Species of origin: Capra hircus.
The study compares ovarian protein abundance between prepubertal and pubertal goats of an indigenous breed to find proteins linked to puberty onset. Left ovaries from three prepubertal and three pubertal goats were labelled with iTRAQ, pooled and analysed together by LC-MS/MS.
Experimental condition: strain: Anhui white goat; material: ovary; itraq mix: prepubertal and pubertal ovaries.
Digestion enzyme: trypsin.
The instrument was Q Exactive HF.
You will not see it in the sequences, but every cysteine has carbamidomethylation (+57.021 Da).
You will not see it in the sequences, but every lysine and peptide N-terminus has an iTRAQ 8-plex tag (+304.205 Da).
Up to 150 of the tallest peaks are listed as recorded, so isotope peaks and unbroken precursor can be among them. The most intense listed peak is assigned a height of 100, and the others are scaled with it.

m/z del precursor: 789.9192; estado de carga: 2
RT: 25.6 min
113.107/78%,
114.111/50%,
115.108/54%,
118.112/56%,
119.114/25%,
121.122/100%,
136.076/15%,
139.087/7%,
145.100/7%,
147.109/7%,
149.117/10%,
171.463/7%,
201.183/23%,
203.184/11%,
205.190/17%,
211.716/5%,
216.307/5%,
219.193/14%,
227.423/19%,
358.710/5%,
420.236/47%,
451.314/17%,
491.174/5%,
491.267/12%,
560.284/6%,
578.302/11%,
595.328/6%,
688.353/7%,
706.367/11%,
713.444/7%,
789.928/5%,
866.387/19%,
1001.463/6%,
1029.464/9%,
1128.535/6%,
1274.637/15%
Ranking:
1. DASQCYVK: 99%
Modified residues: only the fixed ones; Precursor mass error: -6.0 ppm; Share of listed intensity explained: 76%; Bond coverage: 7 of 7; Organism: Capra hircus; Order taken from the database: none
Assignments: 451.314 (y(1)), 713.444 (y(3)), 420.236 (b(1)), 491.267 (b(2)), 578.302 (b(3)), 706.367 (b(4)), 866.387 (b(5)), 1029.464 (b(6)), 1128.535 (b(7)), 560.284 (b(3)-H2O), 688.353 (b(4)-H2O), 1001.463 (a(6)), 136.076 (immonium Y), 113.107 (reporter), 114.111 (reporter), 115.108 (reporter), 118.112 (reporter), 119.114 (reporter), 121.122 (reporter)